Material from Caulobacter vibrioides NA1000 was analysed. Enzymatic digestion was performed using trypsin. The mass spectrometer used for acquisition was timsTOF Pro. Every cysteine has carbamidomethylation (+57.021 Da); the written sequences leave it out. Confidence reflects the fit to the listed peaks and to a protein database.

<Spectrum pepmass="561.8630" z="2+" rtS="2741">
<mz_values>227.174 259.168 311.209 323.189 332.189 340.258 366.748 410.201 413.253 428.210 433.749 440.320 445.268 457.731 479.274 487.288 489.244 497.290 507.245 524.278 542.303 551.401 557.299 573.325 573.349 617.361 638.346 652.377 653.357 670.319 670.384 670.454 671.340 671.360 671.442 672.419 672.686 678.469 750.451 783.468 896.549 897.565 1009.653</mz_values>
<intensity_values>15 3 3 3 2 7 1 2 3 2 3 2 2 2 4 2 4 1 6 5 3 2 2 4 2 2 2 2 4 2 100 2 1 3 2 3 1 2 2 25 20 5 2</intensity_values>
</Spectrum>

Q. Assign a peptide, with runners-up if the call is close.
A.
1. ILLIPGALGQK, near certain, 99%

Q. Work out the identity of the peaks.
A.
ion	m/z
b2	227.174
y3	332.189
b3	340.258
y4	445.268
internal PGALGQ	524.278
y6	573.325
y7-NH3	653.357
y7	670.384
y8	783.468
y9	896.549